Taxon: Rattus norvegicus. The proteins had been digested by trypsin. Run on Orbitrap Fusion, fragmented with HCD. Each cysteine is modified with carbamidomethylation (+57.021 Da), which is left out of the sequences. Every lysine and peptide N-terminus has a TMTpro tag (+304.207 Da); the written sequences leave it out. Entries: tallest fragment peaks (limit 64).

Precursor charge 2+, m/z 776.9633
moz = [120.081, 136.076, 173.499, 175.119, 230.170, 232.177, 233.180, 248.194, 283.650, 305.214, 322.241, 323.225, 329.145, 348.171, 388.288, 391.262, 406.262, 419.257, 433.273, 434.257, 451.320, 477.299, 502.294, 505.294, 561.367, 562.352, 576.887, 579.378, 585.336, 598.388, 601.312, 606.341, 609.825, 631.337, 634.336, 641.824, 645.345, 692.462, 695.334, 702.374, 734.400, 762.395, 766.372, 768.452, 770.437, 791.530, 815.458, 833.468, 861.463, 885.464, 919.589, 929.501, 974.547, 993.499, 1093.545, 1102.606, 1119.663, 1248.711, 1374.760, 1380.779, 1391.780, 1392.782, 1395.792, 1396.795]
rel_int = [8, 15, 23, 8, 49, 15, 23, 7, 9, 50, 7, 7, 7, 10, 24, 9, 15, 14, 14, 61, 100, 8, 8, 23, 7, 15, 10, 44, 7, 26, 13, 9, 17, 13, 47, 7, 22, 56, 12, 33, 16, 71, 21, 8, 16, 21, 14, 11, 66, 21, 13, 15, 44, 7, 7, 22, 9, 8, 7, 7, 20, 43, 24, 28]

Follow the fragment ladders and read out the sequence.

Precursor record: m/z 776.9633 | charge 2+ | neutral mass 1551.912 Da.

We read the y series from the C-terminus, starting from water plus a proton (19.018):
y1 451.320: +432.302 = K(+304.21)
y2 579.378: +128.058 = Q
y3 692.462: +113.084 = L/I
y4 791.530: +99.068 = V
y5 919.589: +128.059 = Q
y7 1119.663: +200.074 = a mass that would fit A + E
Gap from the last y ion to MH+: 433.26 = E with the terminal +304.21

b series, read from the N-terminus, beginning at a proton (1.007):
b1 434.257: +433.250 = E with the terminal +304.21
b2 505.294: +71.037 = A
b3 634.336: +129.042 = E
b4 762.395: +128.059 = Q
b5 861.463: +99.068 = V
b6 974.547: +113.084 = L/I
b7 1102.606: +128.059 = Q
Last b ion to MH+ minus water: 432.30 = K(+304.21)

EAEQVLQK is the matched peptide, and its calculated mass is 1551.912 Da. The mass differences alone cannot distinguish L from I.

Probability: 99%
Peak assignments: cleaved tag 305.214, int(AEQ) 329.145, a1 406.262, b1 434.257, y1 451.320, a2 477.299, b2 505.294, y2-H2O 561.367, y2-NH3 562.352, y2 579.378, a3 606.341, b3 634.336, y3 692.462, a4 734.400, b4 762.395, parent-NH3(2+) 768.452, y4 791.530, a5 833.468, b5 861.463, y5 919.589, b6 974.547, b7 1102.606, y7 1119.663